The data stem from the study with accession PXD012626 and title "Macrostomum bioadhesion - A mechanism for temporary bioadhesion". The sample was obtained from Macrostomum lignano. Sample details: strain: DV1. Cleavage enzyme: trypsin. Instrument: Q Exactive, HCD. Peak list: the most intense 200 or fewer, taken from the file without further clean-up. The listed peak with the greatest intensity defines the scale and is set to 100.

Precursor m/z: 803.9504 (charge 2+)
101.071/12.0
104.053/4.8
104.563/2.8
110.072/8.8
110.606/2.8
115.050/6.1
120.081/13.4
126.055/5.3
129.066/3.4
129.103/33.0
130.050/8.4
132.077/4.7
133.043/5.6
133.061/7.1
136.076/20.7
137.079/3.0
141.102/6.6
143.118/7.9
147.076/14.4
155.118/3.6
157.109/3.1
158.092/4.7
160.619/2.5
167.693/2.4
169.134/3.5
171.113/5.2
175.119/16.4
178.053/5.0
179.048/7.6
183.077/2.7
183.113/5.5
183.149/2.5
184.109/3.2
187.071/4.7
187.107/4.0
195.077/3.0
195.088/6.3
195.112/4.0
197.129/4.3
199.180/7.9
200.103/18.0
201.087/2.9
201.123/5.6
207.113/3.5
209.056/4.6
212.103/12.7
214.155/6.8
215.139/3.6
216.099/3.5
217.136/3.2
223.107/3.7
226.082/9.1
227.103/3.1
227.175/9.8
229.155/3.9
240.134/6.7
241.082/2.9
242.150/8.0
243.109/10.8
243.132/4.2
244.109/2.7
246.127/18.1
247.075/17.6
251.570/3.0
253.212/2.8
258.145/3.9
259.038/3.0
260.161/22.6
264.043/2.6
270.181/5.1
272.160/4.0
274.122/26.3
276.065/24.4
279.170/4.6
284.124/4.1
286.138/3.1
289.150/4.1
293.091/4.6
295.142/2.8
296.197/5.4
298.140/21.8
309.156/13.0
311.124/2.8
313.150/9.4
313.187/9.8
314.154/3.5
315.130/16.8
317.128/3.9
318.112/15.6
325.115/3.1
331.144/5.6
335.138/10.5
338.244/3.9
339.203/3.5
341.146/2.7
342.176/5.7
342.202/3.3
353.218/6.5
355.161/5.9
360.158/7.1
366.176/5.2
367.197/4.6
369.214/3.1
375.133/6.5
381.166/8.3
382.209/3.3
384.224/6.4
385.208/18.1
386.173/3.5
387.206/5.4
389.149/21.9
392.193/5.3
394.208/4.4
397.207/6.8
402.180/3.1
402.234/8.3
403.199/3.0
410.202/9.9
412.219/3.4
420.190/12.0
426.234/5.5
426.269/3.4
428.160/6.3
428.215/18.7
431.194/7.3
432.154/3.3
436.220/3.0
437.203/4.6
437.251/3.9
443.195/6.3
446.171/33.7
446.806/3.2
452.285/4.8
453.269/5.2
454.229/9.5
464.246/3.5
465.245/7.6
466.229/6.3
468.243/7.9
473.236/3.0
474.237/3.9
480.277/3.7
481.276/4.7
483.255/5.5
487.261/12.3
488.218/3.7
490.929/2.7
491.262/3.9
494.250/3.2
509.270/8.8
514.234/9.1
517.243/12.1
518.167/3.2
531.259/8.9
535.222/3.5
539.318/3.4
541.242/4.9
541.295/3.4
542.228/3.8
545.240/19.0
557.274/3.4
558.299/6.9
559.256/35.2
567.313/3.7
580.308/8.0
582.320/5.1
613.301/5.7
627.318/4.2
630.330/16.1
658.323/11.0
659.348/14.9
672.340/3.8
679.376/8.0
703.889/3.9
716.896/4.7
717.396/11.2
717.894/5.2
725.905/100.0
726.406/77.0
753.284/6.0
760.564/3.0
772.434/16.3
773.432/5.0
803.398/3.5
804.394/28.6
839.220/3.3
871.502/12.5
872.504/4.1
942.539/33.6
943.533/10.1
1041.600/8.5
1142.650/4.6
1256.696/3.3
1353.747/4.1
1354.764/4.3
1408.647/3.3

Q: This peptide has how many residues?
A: Its length is 17 residues.

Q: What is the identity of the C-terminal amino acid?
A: Arginine, symbol R.

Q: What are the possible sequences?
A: GVPPNTVAVITAPSGAR
Confidence: 0.99

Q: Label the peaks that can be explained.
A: 175.119 is y1, 487.261 is y5, 558.299 is y6, 659.348 is y7, 772.434 is y8, 871.502 is y9, 942.539 is y10, 1041.600 is y11, 1142.650 is y12, 1256.696 is y13, 1353.747 is y14, 725.905 is y15(2+), 465.245 is b5, 157.109 is y1-H2O, 158.092 is y1-NH3, 716.896 is y15-H2O(2+), 717.396 is y15-NH3(2+), 129.103 is a2, 437.251 is a5, 216.099 is internal-SGA, 270.181 is internal-VAV, 272.160 is internal-TVA, 295.142 is internal-PNT-H2O, 309.156 is internal-PPN, 313.150 is internal-PNT, 410.202 is internal-PPNT, 412.219 is internal-PNTV, 483.255 is internal-PNTVA, 509.270 is internal-PPNTV, 580.308 is internal-PPNTVA, 582.320 is internal-PNTVAV, 314.154 is internal-PNT M+1, 717.894 is y15-NH3(2+) M+1, 726.406 is y15(2+) M+1, 773.432 is y8 M+1, 872.504 is y9 M+1